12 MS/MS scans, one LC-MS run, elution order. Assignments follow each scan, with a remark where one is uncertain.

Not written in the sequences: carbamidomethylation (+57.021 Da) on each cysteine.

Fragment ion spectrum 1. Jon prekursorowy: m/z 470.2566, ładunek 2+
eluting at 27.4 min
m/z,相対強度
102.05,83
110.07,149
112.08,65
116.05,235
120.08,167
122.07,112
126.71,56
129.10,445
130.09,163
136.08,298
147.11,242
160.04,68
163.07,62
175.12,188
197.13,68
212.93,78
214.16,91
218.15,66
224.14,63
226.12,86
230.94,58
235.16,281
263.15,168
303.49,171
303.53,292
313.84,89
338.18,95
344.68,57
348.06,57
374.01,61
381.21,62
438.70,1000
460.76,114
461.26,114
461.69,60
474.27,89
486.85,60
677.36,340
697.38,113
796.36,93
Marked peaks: nothing assigned
Possible peptides: no reliable match

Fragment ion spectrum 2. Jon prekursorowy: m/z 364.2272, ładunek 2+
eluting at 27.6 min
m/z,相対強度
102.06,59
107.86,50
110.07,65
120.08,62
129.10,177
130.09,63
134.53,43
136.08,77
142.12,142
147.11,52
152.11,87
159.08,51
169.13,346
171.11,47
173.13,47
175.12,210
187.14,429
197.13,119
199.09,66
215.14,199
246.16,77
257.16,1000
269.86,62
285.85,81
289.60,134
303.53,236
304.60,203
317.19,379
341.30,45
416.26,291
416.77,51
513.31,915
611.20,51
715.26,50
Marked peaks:
ion	m/z
y1+	175.12
y2+	246.16
y3+	317.19
y4+	416.26
y5+	513.31
y5++	257.16
b2+	215.14
b2-H2O+	197.13
a2+	187.14
internal-VA	171.11
Possible peptides:
1) LTPVAAR - probable
Modifications: none
Precursor error: +1.4 ppm
Backbone bonds with an ion: 5 of 6
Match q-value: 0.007

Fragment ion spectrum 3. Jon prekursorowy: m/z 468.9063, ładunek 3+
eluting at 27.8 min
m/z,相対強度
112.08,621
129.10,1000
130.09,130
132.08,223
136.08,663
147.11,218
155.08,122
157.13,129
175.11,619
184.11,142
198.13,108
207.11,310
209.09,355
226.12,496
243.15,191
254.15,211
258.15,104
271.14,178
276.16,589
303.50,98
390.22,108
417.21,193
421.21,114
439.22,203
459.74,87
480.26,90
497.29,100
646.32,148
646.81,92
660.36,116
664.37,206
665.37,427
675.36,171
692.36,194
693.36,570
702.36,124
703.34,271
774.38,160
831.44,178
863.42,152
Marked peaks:
ion	m/z
y1+	147.11
y2+	276.16
y3+	439.22
y7+	863.42
y12++	646.32
y1-H2O+	129.10
y1-NH3+	130.09
y2-H2O+	258.15
y3-H2O+	421.21
a2+	157.13
internal-GGK	243.15
imm. Y	136.08
Possible peptides:
1) LADGGKPETPYEK - probable
Modifications: none
Precursor error: +2.7 ppm
Backbone bonds with an ion: 5 of 12
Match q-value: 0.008

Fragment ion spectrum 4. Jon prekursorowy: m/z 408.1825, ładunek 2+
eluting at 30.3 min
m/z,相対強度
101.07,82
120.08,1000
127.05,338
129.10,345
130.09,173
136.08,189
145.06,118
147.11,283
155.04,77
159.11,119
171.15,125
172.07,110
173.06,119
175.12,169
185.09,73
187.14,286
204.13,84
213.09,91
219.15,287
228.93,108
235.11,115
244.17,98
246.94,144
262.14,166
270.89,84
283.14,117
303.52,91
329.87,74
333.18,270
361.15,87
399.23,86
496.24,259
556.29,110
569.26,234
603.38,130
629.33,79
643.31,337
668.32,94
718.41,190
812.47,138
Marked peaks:
ion	m/z
y1+	147.11
y2+	262.14
y3+	333.18
y4+	496.24
y5+	643.31
b2+	173.06
y1-H2O+	129.10
y1-NH3+	130.09
b2-H2O+	155.04
a2+	145.06
internal-YA	235.11
imm. F	120.08
imm. Y	136.08
Possible peptides:
1) GDFYADK - probable
Modifications: none
Precursor error: +0.9 ppm
Backbone bonds with an ion: 5 of 6
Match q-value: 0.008

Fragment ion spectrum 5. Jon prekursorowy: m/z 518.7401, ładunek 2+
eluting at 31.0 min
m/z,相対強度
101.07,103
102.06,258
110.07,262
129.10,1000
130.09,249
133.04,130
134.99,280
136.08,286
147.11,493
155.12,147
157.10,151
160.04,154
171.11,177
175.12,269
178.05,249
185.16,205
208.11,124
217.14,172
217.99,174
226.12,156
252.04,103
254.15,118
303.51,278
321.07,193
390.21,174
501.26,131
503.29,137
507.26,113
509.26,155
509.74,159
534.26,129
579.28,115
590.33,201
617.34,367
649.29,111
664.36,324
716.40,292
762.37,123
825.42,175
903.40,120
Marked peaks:
ion	m/z
y1+	175.12
y4+	390.21
y5+	503.29
y6+	617.34
y7+	716.40
b2+	321.07
a1+	133.04
Possible peptides:
1) CCVNIAGSR - probable
Modifications: only the fixed ones
Precursor error: +6.4 ppm
Backbone bonds with an ion: 5 of 8
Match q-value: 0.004

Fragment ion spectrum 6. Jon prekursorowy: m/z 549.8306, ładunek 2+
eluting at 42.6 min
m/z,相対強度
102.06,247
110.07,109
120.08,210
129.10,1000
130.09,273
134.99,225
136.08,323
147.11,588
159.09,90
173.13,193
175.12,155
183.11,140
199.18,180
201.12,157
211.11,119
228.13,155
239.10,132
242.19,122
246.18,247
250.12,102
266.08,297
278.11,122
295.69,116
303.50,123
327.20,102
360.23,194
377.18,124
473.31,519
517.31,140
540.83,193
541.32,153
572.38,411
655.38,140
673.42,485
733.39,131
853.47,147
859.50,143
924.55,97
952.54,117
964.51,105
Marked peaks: nothing assigned
Possible peptides: not identified

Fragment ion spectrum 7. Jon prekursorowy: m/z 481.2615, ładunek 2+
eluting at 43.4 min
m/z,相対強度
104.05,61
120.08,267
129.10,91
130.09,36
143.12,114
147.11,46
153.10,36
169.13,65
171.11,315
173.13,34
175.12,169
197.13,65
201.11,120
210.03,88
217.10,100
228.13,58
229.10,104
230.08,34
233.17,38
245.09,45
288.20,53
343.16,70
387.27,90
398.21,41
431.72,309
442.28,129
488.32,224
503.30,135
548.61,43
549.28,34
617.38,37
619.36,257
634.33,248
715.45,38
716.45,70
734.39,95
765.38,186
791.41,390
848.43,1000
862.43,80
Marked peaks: nothing assigned
Possible peptides: unknown

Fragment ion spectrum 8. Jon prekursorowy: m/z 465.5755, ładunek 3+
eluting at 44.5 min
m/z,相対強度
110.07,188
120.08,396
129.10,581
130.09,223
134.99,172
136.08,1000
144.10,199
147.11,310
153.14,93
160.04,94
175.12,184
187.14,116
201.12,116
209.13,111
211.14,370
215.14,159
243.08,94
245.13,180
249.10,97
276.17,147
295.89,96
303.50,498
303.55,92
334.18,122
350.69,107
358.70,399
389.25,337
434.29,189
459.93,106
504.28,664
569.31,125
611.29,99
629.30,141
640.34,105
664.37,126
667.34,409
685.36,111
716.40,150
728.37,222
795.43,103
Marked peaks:
ion	m/z
y1+	175.12
y2+	276.17
y3+	389.25
y4+	504.28
y5+	667.34
y5++	334.18
b6+	629.30
b7+	728.37
b6-H2O+	611.29
internal-IT-CO	187.14
internal-SL	201.12
internal-IT	215.14
imm. H	110.07
imm. F	120.08
imm. Y	136.08
Possible peptides:
1) FSHSLGVYDITR - probable
Modifications: none
Precursor error: +4.0 ppm
Backbone bonds with an ion: 6 of 11
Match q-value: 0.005

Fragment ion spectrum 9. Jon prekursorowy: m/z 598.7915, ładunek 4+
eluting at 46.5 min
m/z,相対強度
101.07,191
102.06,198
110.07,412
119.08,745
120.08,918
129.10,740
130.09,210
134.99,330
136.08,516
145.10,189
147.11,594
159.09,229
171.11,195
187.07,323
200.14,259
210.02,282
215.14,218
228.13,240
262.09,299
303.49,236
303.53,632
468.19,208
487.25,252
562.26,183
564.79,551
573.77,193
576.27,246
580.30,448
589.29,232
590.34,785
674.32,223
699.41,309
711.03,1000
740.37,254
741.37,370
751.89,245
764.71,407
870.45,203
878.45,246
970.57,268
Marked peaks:
ion	m/z
y1+	147.11
y10++	564.79
y13++	751.89
y15+++	580.30
y19+++	711.03
b2+	262.09
y1-H2O+	129.10
y1-NH3+	130.09
imm. E	102.06
imm. H	110.07
imm. F	120.08
imm. Y	136.08
Possible peptides:
1) TCGATYHVLFNPPKVEGVCDK - probable
Modifications: only the fixed ones
Precursor error: +0.7 ppm
Backbone bonds with an ion: 5 of 20
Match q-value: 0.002

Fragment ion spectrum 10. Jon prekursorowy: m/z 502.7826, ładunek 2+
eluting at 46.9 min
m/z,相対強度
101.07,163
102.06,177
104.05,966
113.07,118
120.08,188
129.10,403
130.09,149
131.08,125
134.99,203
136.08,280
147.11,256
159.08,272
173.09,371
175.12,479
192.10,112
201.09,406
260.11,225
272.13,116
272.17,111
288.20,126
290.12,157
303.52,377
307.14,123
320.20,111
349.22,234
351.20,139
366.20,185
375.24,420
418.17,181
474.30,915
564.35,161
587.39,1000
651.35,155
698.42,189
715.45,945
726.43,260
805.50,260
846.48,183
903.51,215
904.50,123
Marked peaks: nothing assigned
Possible peptides: no confident match

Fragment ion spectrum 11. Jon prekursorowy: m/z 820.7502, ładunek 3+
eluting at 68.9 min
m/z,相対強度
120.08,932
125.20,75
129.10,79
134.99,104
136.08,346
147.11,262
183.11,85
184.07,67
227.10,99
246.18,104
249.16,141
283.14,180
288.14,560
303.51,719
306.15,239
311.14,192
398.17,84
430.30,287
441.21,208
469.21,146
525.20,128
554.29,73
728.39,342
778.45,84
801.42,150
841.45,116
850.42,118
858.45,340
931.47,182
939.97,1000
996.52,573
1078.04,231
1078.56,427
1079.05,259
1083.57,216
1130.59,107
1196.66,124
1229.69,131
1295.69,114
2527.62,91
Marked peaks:
ion	m/z
y1+	147.11
y2+	246.18
y4+	430.30
y14++	801.42
y15++	858.45
y16++	939.97
y17++	996.52
y18++	1078.04
b3+	306.15
b4+	469.21
y1-H2O+	129.10
b3-H2O+	288.14
a4+	441.21
internal-FY-CO	283.14
internal-FY	311.14
internal-SFY	398.17
imm. F	120.08
imm. Y	136.08
Possible peptides:
1) ASFYLYNTEEDVDRLVDALVK - probable
Modifications: none
Precursor error: +2.7 ppm
Backbone bonds with an ion: 8 of 20
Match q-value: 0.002

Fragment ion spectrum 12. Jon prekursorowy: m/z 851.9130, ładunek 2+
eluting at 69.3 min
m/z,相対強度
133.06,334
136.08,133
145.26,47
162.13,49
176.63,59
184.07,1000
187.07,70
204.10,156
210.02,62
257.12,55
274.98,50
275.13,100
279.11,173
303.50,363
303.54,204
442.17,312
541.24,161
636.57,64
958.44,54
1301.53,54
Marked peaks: nothing assigned
Possible peptides: not identified

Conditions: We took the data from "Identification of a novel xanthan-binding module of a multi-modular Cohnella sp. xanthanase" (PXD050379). Sample: Cohnella sp. Experimental condition: strain: 56 VKM B-36720; genome: JAZDQE000000000; material: culture supernatant (secretome); extract: in-gel tryptic digest. Proteins were digested with trypsin. Acquired on Q Exactive HF with HCD.